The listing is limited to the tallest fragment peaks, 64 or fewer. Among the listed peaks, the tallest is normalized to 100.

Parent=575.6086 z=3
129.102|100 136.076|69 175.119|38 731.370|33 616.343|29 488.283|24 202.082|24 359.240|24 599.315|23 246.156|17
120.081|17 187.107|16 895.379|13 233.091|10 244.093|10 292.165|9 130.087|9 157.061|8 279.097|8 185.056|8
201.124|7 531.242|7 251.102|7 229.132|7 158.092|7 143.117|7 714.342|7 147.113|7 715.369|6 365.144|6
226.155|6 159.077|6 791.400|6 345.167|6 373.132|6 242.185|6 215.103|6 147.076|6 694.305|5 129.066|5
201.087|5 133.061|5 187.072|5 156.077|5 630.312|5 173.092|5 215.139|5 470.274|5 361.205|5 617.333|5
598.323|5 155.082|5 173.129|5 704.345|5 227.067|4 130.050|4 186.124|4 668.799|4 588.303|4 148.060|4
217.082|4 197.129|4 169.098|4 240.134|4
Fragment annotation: 175.119 y1 | 246.156 y2 | 359.240 y3 | 488.283 y4 | 616.343 y5 | 731.370 y6 | 202.082 b2 | 365.144 b3 | 895.379 b8 | 158.092 y1-NH3 | 229.132 y2-NH3 | 470.274 y4-H2O | 599.315 y5-NH3 | 714.342 y6-NH3 | 185.056 b2-NH3 | 159.077 SA internal | 173.092 AE-CO internal | 187.107 DV-CO internal | 201.087 AE internal | 215.103 DV internal | 244.093 DQ internal | 292.165 YK internal | 136.076 Y immonium
Top candidate: SNYKSAEDVDQEIAR (almost certain)
Mods: none
Elemental formula: C71H113N21O29
Calculated mass: 1723.8013 Da
Intensity explained: 54%
Bonds covered: 9 of 14
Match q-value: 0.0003

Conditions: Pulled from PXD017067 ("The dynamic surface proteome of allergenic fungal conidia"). Conditions of this sample: organism: Alternaria alternata; material: resting conidia. The digestion used trypsin. Mass spectrometer used: Q Exactive.